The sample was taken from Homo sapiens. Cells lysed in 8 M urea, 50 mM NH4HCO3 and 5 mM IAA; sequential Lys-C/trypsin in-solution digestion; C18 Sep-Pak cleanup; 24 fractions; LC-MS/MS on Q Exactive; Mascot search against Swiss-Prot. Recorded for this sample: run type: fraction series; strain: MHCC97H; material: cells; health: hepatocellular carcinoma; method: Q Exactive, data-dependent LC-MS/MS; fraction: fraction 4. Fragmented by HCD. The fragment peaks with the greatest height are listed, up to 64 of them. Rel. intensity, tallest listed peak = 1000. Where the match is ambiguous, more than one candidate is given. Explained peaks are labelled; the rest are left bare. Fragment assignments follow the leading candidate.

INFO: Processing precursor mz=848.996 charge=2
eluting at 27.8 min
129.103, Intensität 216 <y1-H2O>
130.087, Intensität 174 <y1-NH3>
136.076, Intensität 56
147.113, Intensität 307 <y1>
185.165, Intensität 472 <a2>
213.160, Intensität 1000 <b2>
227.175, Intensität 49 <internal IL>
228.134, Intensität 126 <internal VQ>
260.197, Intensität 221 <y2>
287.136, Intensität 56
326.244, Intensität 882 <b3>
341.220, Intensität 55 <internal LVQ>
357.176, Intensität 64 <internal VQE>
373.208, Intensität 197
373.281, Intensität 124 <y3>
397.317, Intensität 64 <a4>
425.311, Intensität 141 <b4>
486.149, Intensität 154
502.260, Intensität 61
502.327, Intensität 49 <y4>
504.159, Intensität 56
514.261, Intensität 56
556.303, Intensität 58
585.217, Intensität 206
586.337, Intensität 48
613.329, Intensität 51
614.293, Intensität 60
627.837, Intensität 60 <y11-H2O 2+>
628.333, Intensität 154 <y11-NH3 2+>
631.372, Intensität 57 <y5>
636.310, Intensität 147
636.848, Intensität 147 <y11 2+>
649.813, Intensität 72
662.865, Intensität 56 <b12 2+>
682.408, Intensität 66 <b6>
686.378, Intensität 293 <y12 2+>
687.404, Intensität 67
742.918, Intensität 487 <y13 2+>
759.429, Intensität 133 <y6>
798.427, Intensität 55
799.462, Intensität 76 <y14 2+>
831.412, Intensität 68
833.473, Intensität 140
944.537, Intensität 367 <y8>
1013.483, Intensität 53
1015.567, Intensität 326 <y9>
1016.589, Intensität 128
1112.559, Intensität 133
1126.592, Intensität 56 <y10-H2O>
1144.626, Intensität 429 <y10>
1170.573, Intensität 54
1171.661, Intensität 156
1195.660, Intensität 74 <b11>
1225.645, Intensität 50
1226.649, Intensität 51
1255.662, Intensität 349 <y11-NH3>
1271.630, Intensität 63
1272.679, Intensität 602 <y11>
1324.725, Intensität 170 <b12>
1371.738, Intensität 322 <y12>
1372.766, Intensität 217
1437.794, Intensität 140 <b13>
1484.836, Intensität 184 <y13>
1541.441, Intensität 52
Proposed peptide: VILVQEAGKQEELIK (99%)
Modified residues: none
Chemical formula: C76H133N19O24
Intensity explained: 77%
Protein match: Protein ECT2 (ECT2, Q9H8V3)
Taxon: Homo sapiens
Order taken from the database: G8-K9